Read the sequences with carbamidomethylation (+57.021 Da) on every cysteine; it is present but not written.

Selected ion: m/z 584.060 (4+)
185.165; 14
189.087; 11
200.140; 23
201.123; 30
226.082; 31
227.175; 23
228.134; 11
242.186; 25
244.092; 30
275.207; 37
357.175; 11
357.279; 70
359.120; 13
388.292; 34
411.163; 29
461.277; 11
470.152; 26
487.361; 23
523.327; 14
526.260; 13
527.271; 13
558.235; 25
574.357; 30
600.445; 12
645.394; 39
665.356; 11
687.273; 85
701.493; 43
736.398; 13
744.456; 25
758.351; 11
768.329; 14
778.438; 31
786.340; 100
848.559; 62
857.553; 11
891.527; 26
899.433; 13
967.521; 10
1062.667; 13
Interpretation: DTGHFEVLQNEDVFTLVLKK at M+1
Estimated confidence: 90%
Other possibilities: none
Mods: none
Formula: C106H166N26O33
Bond coverage: 12 of 19
Source protein: Myosin light chain kinase, smooth muscle (MYLK, Q15746)
Protein positions: 764-783
Precursor neutral mass: 2332.211 Da (M+1 peak)
Order taken from the database: D1-H4, Q9-E11, D12-V13
Annotation:
185.165; 14 <?>
189.087; 11 <a2>
200.140; 23 <?>
201.123; 30 <?>
226.082; 31 <internal-NE-H2O>
227.175; 23 <?>
228.134; 11 <?>
242.186; 25 <internal-LK>
244.092; 30 <internal-NE>
275.207; 37 <y2>
357.175; 11 <?>
357.279; 70 <?>
359.120; 13 <internal-NED>
388.292; 34 <y3>
411.163; 29 <b4>
461.277; 11 <internal-VFTL>
470.152; 26 <?>
487.361; 23 <y4>
523.327; 14 <y9-NH3++>
526.260; 13 <?>
527.271; 13 <?>
558.235; 25 <b5>
574.357; 30 <?>
600.445; 12 <y5>
645.394; 39 <?>
665.356; 11 <?>
687.273; 85 <b6>
701.493; 43 <y6>
736.398; 13 <?>
744.456; 25 <?>
758.351; 11 <a7>
768.329; 14 <b7-H2O>
778.438; 31 <?>
786.340; 100 <b7>
848.559; 62 <y7>
857.553; 11 <?>
891.527; 26 <?>
899.433; 13 <b8>
967.521; 10 <?>
1062.667; 13 <y9>

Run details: The sample derives from Homo sapiens. Sample conditions: material: eutopic endometrial stromal cells; method: SILAC spike-in standard, Q Exactive LC-MS/MS. Digestion: trypsin. Note that fragmentation was by HCD.